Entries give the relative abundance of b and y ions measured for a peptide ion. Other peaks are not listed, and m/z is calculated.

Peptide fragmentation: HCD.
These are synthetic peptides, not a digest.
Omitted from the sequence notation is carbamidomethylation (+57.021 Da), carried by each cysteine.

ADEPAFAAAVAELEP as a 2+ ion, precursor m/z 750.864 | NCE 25
116.07   100 = y1; 187.07   10 = b2; 245.11   11 = y2; 316.11   13 = b3; 484.20   11 = b5;
631.27   20 = b6; 702.31   24 = b7; 773.35   18 = b8; 799.42   41 = y8; 844.38   15 = b9;
870.46   8 = y9; 943.45   29 = b10; 1014.49   12 = b11; 1143.53   32 = b12; 1256.62   12 = b13;
1385.66   10 = b14

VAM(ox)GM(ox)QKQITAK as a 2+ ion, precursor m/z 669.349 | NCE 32
147.11   59 = y1; 171.11   40 = b2; 218.15   69 = y2; 318.15   31 = b3; 319.20   100 = y3;
432.28   41 = y4; 453.71   9 = b8++; 510.78   41 = y9++; 560.34   44 = y5; 584.30   83 = y10++;
619.82   89 = y11++; 688.44   16 = y6; 816.49   24 = y7; 906.42   27 = b8; 1019.50   14 = b9;
1020.55   52 = y9; 1191.59   10 = b11

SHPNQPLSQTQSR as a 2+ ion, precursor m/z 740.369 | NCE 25
175.12   1 = y1; 225.10   47 = b2; 262.15   1 = y2; 322.15   1 = b3; 390.21   1 = y3;
436.19   3 = b4; 458.75   1 = y8++; 491.26   1 = y4; 564.25   11 = b5; 579.80   1 = y10++;
619.32   2 = y5; 628.32   100 = y11++; 696.85   2 = y12++; 706.35   4 = y6; 774.39   1 = b7;
819.43   1 = y7; 861.42   1 = b8; 916.48   23 = y8; 989.48   1 = b9; 1044.54   5 = y9;
1158.59   3 = y10; 1255.64   52 = y11

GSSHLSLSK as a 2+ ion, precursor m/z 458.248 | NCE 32
145.06   19 = b2; 147.11   82 = y1; 234.14   88 = y2; 342.71   100 = y6++; 347.23   15 = y3;
369.15   35 = b4; 385.20   2 = b8++; 386.22   72 = y7++; 429.74   49 = y8++; 434.26   69 = y4;
482.24   44 = b5; 547.34   89 = y5; 569.27   38 = b6; 682.35   27 = b7; 684.40   44 = y6;
769.38   22 = b8; 771.44   30 = y7

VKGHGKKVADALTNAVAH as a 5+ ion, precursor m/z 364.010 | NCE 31
156.08   100 = y1; 163.59   1 = y3++; 199.11   2 = y4++; 211.63   1 = b4++; 227.11   63 = y2;
228.17   5 = b2; 285.19   1 = b3; 302.53   1 = b9+++; 304.19   1 = b6++; 326.18   20 = y3;
364.55   17 = b11+++; 368.23   2 = b7++; 397.22   11 = y4; 402.24   5 = b12+++; 417.77   1 = b8++;
422.25   4 = b4; 435.93   2 = b13+++; 453.29   10 = b9++; 479.27   2 = b5; 510.80   7 = b10++;
546.32   29 = b11++; 554.32   1 = b17+++; 602.86   11 = b12++; 607.37   2 = b6; 653.39   2 = b13++;
735.46   1 = b7; 834.53   1 = b8; 905.57   1 = b9

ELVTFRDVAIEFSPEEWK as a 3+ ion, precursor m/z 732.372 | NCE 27
147.11   10 = y1; 243.13   54 = b2; 333.19   22 = y2; 342.20   10 = b3; 344.67   26 = y5++;
388.18   14 = y6++; 461.72   6 = y7++; 480.76   8 = b8++; 516.28   11 = b9++; 572.82   7 = b10++;
582.78   8 = y9++; 637.34   10 = b11++; 688.33   82 = y5; 775.36   68 = y6; 861.45   10 = b7;
876.93   22 = y14++; 922.43   100 = y7; 927.46   54 = y15++; 960.51   14 = b8; 976.99   75 = y16++;
1031.55   68 = b9; 1051.47   72 = y8; 1144.64   20 = b10; 1164.56   26 = y9; 1273.68   17 = b11